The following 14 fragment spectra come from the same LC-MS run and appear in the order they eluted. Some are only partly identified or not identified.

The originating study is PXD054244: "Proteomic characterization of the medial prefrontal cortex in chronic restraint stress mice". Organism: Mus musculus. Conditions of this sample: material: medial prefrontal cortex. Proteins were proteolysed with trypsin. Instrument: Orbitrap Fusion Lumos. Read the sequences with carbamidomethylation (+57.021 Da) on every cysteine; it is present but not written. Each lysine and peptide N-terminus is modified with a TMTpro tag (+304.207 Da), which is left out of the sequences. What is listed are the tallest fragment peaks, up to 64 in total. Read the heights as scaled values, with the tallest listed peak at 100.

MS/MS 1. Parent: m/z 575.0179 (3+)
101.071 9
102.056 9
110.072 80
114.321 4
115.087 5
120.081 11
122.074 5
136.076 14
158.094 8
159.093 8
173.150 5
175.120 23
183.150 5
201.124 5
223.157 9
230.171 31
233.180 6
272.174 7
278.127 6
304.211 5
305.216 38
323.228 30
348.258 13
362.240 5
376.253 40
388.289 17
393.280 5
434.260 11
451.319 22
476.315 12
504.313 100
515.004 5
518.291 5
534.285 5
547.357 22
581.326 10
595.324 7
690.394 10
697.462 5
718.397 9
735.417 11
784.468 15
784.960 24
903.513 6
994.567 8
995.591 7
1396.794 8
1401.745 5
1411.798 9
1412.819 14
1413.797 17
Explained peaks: none
First choice: no confident match

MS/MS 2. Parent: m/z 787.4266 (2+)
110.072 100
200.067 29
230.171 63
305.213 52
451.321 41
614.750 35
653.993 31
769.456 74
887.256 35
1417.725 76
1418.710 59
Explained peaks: none
First choice: no confident match

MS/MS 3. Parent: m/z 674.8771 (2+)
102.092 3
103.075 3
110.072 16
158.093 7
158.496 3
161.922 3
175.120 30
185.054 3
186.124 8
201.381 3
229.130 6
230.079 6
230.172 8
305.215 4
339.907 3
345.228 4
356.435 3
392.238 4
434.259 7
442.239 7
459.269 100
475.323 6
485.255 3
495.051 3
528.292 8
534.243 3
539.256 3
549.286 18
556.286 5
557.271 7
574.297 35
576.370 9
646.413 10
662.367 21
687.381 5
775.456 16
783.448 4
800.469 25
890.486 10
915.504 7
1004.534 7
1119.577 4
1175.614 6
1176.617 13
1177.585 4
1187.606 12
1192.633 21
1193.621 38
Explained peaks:
- y1+ +R, 175.120
- y3+ +AV, 345.228
- y4+ +N, 459.269
- y5+ +D, 574.297
- b3+ +LEV, 646.413
- b4+ +E, 775.456
- b5+ +D, 890.486
- b6+ +N, 1004.534
- y1-NH3+, 158.093
- y4-NH3+, 442.239
- y5-H2O+, 556.286
- y5-NH3+, 557.271
- internal DN, 230.079
- intact tag, 305.215
First choice: LEVEDNAVR
Probability correct: 70%
Next best: ELVEDNAVR (confidence 5%)

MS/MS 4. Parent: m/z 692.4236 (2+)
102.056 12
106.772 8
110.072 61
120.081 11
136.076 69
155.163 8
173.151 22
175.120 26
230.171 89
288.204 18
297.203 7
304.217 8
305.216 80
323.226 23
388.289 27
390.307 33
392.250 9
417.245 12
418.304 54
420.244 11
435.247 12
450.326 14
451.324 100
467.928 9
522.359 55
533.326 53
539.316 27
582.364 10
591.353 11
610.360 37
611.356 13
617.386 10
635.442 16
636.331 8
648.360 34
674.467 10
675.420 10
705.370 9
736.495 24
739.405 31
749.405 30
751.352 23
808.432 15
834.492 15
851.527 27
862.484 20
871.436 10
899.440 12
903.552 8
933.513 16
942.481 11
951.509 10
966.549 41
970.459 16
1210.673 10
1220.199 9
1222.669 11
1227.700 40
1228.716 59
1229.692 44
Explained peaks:
- y1+ +K, 451.324
- y2+ +A, 522.359
- y3+ +L, 635.442
- y4+ +T, 736.495
- y5+ +D, 851.527
- y6+ +D, 966.549
- b1+ +I, 418.304
- b2+ +D, 533.326
- b3+ +D, 648.360
- b4+ +T, 749.405
- b5+ +L, 862.484
- b6+ +A, 933.513
- y5-NH3+, 834.492
- a1+, 390.307
- intact tag, 305.216
First choice: IDDTLAK
Probability correct: 15%
Next best: IDDLTAK (confidence 15%)

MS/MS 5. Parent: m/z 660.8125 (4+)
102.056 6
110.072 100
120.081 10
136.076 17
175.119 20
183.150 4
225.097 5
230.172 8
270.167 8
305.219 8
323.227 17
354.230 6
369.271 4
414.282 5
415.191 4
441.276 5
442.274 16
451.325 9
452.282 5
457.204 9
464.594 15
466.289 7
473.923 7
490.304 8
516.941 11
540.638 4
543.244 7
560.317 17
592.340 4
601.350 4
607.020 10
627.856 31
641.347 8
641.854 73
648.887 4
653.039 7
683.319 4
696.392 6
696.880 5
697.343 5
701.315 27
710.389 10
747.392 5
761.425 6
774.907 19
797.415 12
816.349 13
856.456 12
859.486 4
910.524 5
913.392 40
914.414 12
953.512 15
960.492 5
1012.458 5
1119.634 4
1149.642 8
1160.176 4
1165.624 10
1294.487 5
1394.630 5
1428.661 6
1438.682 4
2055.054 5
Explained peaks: none
First choice: unassigned

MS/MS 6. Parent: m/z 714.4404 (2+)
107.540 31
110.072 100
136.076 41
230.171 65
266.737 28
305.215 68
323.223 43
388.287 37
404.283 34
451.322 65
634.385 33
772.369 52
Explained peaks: none
First choice: not identified

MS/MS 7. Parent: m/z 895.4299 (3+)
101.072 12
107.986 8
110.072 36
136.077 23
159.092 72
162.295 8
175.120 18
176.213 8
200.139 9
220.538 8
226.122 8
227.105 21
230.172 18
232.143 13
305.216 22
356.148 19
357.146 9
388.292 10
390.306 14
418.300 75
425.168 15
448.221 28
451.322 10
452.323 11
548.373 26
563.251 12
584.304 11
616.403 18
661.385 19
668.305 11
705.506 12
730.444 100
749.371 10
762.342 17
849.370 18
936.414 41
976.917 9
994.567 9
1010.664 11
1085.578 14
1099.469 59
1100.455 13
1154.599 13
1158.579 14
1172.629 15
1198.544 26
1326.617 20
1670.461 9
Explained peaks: none
First choice: unassigned

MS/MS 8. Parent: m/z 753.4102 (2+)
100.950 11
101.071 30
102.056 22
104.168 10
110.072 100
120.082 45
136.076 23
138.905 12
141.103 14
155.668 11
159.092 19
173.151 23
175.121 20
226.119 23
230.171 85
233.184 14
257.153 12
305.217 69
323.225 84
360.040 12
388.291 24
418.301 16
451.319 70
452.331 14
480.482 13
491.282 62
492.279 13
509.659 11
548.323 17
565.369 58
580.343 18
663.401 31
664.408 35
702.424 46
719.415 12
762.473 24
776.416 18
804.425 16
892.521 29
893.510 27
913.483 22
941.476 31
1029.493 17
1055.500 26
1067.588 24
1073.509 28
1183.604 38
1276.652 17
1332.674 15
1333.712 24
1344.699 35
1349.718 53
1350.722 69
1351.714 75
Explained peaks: none
First choice: no reliable match

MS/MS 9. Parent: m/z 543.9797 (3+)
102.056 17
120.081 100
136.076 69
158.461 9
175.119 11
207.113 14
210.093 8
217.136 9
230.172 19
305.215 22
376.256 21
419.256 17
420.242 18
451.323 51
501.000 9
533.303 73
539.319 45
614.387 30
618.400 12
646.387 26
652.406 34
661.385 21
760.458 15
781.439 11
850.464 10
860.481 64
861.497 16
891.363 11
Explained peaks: none
First choice: unknown

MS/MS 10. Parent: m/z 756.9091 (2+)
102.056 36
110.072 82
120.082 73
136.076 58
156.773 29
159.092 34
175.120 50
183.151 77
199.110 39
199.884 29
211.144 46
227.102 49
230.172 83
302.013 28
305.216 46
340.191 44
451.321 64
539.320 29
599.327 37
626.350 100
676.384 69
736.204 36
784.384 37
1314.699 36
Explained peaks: none
First choice: no peptide assigned

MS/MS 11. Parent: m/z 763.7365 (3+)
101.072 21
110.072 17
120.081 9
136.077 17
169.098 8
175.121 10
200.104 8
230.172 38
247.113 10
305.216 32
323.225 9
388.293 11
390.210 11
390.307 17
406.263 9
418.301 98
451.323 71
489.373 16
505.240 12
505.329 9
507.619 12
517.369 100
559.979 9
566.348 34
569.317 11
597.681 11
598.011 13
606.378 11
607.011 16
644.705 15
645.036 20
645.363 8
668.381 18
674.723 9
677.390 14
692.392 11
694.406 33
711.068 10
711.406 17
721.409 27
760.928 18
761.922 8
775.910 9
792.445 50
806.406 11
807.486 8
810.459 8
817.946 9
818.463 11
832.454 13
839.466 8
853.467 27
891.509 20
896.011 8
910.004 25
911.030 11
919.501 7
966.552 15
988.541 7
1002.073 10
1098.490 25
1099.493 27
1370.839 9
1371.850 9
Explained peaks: none
First choice: unidentified

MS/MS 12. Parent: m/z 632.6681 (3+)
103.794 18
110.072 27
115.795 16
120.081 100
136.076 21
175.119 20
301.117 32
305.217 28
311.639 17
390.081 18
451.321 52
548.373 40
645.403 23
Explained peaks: none
First choice: none found

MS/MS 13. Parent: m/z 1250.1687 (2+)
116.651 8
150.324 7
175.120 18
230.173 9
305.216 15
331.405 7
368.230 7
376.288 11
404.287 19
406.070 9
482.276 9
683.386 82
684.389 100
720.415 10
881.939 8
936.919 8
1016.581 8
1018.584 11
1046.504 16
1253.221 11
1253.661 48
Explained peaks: none
First choice: unassigned

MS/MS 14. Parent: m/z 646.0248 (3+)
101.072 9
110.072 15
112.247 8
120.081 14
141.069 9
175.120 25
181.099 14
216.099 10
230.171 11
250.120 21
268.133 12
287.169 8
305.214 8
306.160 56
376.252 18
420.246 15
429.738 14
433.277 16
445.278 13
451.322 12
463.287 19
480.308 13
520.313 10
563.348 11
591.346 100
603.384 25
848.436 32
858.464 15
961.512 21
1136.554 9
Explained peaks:
- y1+ +R, 175.120
- y2+ +M, 306.160
- y7+, 848.436
- y8+ +I, 961.512
- b1+ +A, 376.252
- b2+ +S, 463.287
- b3+ +Q, 591.346
- b2-H2O+, 445.278
- b6-H2O+, 858.464
- a3+, 563.348
- internal SQ, 216.099
- immonium Q, 101.072
- intact tag, 305.214
First choice: ASQPTSVISQVIDMR
Probability correct: 95%